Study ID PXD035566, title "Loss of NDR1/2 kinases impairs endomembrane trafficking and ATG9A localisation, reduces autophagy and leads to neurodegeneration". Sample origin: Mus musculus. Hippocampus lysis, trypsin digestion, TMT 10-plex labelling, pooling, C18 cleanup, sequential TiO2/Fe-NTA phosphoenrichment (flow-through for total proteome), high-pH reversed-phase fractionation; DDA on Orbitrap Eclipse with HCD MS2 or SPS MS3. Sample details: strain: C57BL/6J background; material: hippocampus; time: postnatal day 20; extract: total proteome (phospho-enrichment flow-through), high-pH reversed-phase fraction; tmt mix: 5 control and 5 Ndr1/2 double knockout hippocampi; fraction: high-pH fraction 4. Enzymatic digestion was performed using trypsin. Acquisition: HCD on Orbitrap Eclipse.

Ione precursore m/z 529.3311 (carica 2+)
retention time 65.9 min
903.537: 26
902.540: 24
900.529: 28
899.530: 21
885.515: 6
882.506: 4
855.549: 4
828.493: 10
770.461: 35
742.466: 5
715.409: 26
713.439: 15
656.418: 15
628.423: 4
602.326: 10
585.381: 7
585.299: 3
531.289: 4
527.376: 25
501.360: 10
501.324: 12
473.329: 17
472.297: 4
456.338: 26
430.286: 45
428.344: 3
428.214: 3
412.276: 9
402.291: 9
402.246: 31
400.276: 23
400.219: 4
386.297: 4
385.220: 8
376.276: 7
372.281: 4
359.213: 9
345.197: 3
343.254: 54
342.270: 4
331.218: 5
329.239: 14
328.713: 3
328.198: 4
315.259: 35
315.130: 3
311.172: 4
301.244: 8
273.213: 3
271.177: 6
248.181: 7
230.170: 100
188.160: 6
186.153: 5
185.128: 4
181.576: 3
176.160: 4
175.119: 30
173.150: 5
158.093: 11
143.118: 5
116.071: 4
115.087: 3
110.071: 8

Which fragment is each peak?
m/z 175.119: y1 +R
m/z 402.246: y4 +GGI
m/z 531.289: y5 +E
m/z 602.326: y6 +A
m/z 715.409: y7 +L
m/z 343.254: b1 +[TMT6plex]-I
m/z 456.338: b2 +L
m/z 527.376: b3 +A
m/z 656.418: b4 +E
m/z 713.439: b5 +G
m/z 770.461: b6 +G
m/z 158.093: y1-17
m/z 271.177: y2-17
m/z 328.198: y3-17
m/z 385.220: y4-17
m/z 585.299: y6-17
m/z 315.259: a1
m/z 428.344: a2
m/z 628.423: a4
m/z 742.466: a6
m/z 185.128: internal LA
m/z 315.130: internal AEGG
m/z 230.170: intact tag

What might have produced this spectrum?
1. [TMT6plex]-ILAEGGIR (near certain)

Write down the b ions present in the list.
b1, b2, b3, b4, b5 and b6.